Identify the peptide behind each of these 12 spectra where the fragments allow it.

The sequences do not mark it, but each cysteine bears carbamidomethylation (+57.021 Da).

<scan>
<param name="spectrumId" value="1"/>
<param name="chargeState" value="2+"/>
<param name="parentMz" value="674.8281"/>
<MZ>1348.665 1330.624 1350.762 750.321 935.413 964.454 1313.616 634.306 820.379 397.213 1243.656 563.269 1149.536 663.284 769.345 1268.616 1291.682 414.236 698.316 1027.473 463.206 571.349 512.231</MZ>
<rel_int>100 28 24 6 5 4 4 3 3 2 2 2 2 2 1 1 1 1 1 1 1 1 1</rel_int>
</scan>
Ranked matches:
1) GLDVK(+86.04)SEACQR	low
Annotated peaks: 463.21 [y3]; 663.28 [y5]; 750.32 [y6]; 964.45 [y7]

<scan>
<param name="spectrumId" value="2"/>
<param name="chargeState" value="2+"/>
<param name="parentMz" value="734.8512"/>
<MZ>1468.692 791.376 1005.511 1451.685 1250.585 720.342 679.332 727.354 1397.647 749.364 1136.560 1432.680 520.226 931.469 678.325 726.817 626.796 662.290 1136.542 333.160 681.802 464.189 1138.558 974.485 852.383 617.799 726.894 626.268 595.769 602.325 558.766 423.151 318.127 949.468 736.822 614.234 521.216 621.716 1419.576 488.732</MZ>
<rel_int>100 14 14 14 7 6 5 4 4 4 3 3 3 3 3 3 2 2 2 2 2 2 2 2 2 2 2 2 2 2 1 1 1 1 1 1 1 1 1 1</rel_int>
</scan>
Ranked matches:
1) AFNMK(+86.04)ATVEDEK	fairly high
Molecular formula: C63H101N15O23S
Backbone bonds with an ion: 7 of 11
Cleavage: one end was not made by the enzyme
Annotated peaks: 333.16 [b3]; 464.19 [b4]; 520.23 [y4]; 678.33 [b5]; 720.34 [y6]; 749.36 [b6]; 791.38 [y7]; 931.47 [b8-H2O]; 949.47 [b8]; 1005.51 [y8]; 1136.54 [y9]; 1250.59 [y10]; 1397.65 [y11]; 1468.69 [parent]

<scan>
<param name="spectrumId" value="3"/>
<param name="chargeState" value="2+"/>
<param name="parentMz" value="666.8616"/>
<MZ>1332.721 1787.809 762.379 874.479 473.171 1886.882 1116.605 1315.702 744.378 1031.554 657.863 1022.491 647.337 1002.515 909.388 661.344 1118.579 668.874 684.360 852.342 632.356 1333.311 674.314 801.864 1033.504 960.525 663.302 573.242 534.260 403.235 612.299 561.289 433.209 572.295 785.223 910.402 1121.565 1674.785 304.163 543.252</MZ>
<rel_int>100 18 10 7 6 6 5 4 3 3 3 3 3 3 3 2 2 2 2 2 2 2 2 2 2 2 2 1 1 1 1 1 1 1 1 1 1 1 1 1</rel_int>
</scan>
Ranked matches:
1) K(+86.04)SADTLWGIQK	low
Annotated peaks: 657.86 [parent-H2O^2+]; 684.36 [b6-H2O]; 960.53 [y8]; 1031.55 [y9]; 1118.58 [y10]; 1332.72 [parent]

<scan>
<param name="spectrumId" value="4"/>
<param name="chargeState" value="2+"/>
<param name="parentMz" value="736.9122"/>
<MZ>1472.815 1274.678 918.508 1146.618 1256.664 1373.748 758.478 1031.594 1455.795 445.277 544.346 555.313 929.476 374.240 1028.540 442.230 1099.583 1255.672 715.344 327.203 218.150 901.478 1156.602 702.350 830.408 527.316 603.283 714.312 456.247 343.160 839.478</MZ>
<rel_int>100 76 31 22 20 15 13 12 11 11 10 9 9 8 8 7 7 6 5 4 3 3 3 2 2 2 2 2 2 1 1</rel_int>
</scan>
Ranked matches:
1) VVQDLCK(+86.04)VAGVAK	fairly high
Molecular formula: C64H113N17O20S
Backbone bonds with an ion: 11 of 12
Annotated peaks: 218.15 [y2]; 327.20 [b3]; 343.16 [VQD internal]; 374.24 [y4]; 442.23 [b4]; 445.28 [y5]; 456.25 [VQDL internal]; 527.32 [y6-NH3]; 544.35 [y6]; 555.31 [b5]; 603.28 [DLCK(+86.04) internal]; 715.34 [b6]; 758.48 [y7]; 901.48 [y8-NH3]; 918.51 [y8]; 929.48 [b7]; 1028.54 [b8]; 1031.59 [y9]; 1099.58 [b9]; 1146.62 [y10]; 1156.60 [b10]; 1255.67 [b11]; 1256.66 [y11-H2O]; 1274.68 [y11]; 1373.75 [y12]; 1472.82 [parent]

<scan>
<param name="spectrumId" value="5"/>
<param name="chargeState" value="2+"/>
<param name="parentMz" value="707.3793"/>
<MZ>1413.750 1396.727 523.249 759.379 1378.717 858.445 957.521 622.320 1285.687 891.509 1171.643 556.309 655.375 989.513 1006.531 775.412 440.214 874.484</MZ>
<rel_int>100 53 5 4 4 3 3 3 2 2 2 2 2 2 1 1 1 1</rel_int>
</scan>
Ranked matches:
1) QNK(+86.04)VVHVN(+0.98)GFGK	low
Annotated peaks: 440.21 [b3-NH3]; 523.25 [y5]; 556.31 [b4]; 622.32 [y6]; 655.38 [b5]; 759.38 [y7]; 775.41 [b6-NH3]; 858.45 [y8]; 874.48 [b7-NH3]; 891.51 [b7]; 957.52 [y9]; 989.51 [b8-NH3]; 1006.53 [b8]; 1171.64 [y10]; 1285.69 [y11]; 1413.75 [parent]

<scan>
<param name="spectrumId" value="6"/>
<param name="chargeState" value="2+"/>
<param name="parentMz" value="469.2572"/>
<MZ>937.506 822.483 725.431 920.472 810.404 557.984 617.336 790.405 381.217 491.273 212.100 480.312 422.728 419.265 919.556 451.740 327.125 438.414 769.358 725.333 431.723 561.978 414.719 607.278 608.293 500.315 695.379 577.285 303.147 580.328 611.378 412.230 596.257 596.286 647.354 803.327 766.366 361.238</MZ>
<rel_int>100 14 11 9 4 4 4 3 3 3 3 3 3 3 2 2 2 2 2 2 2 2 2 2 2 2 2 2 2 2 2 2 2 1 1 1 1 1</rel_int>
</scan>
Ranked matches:
1) DPNLHK(+86.04)K	very low
2) DPNLHKK(+86.04)	very low
Too few site-determining ions to place the modification firmly.
Annotated peaks under the best match: 327.13 [b3]; 361.24 [y2]; 611.38 [y4]

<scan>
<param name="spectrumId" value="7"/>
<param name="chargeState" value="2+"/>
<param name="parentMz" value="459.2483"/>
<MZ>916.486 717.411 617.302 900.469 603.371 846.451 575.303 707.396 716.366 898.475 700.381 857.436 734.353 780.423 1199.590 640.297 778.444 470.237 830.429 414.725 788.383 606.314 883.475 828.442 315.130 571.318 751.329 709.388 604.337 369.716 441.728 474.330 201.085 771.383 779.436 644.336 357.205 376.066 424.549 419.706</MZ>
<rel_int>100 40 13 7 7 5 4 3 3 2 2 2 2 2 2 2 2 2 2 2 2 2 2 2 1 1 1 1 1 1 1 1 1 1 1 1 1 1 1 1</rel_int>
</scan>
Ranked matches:
1) AENEK(+86.04)IK	low
2) AENEK(+86.04)LK	very low
The I/L forms fit the peaks equally well.
Annotated peaks under the best match: 201.09 [b2]; 315.13 [b3]; 414.73 [y6-H2O^2+]; 474.33 [y3]; 603.37 [y4]; 640.30 [b5-H2O]; 700.38 [y5-NH3]; 717.41 [y5]; 771.38 [b6]; 828.44 [y6-H2O]; 846.45 [y6]

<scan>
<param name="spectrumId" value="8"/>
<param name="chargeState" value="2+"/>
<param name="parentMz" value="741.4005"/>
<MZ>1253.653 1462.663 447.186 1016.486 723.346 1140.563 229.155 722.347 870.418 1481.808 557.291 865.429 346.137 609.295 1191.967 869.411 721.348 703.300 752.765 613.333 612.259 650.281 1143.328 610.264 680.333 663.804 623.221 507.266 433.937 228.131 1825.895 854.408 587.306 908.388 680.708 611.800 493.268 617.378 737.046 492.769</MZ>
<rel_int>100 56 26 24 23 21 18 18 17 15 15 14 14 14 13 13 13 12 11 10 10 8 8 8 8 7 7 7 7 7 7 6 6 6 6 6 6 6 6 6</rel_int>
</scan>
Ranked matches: unassigned

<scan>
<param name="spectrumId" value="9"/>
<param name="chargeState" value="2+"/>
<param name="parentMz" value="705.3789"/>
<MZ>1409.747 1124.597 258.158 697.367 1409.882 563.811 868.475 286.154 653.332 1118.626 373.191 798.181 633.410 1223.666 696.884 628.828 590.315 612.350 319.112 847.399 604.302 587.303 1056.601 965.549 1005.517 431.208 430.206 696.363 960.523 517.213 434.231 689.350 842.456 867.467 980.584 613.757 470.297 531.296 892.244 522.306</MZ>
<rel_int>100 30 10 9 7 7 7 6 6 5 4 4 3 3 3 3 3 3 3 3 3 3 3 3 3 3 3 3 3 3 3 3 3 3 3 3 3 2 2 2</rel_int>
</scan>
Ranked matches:
1) WVSGIK(+86.04)DFLMK	fairly high
Molecular formula: C67H104N14O17S
Backbone bonds with an ion: 6 of 10
Annotated peaks: 258.16 [a2]; 286.15 [b2]; 373.19 [b3]; 430.21 [b4]; 434.23 [y6^2+]; 590.32 [IK(+86.04)DF internal]; 612.35 [y10^2+]; 653.33 [y5]; 696.36 [parent-H2O^2+]; 867.47 [y6]; 1124.60 [y9]; 1223.67 [y10]; 1409.75 [parent]

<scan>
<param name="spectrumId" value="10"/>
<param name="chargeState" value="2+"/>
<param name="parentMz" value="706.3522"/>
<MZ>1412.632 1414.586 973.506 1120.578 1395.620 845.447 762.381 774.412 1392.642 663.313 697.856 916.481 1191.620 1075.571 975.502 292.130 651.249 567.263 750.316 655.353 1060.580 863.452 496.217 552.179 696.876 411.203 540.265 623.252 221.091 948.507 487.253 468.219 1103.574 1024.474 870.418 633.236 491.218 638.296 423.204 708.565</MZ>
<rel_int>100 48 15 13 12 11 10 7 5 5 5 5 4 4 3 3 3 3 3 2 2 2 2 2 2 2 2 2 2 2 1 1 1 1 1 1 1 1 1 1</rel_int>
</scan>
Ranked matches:
1) GYAFGAAK(+86.04)EQQR	fairly high
Molecular formula: C62H94N18O20
Backbone bonds with an ion: 6 of 11
Annotated peaks: 221.09 [b2]; 292.13 [b3]; 487.25 [y8^2+]; 496.22 [b5]; 567.26 [b6]; 638.30 [b7]; 774.41 [y5]; 845.45 [y6]; 916.48 [y7]; 973.51 [y8]; 1120.58 [y9]; 1191.62 [y10]

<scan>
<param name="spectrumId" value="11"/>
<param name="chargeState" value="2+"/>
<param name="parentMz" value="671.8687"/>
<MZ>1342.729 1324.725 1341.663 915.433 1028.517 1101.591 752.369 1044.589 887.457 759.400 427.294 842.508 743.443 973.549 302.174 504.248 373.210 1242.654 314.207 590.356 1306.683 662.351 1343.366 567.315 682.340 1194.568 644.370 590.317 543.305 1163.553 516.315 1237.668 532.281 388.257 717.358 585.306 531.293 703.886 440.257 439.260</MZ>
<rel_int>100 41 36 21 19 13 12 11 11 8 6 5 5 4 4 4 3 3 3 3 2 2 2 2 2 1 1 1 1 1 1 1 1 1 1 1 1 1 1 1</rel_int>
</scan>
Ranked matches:
1) QIK(+86.04)QDLDQLR	low
Annotated peaks: 439.26 [b3-NH3]; 531.29 [y4]; 567.32 [b4-NH3]; 644.37 [y5]; 682.34 [b5-NH3]; 759.40 [y6]; 887.46 [y7]; 1101.59 [y8]; 1342.73 [parent]

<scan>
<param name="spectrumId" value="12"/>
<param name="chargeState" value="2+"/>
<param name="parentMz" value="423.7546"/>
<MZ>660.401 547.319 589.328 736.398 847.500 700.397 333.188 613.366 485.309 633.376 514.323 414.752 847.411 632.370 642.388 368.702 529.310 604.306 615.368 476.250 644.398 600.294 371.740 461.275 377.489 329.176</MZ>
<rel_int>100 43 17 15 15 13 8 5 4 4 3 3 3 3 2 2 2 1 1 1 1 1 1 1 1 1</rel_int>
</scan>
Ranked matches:
1) SVIK(+86.04)TGR	fairly high
Molecular formula: C36H67N11O12
Backbone bonds with an ion: 4 of 6
Annotated peaks: 333.19 [y3]; 414.75 [parent-H2O^2+]; 514.32 [b4]; 529.31 [y4-H2O]; 547.32 [y4]; 615.37 [b5]; 642.39 [y5-H2O]; 660.40 [y5]

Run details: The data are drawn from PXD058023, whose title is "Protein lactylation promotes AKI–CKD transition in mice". Taxonomy: Mus musculus. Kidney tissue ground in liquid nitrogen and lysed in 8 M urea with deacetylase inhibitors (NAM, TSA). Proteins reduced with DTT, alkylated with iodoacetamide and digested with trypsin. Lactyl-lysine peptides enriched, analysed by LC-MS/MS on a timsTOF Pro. Digestion: trypsin. Source instrument: timsTOF Pro. Multiply charged fragments may be listed at their singly charged m/z, since the data were charge-deconvoluted.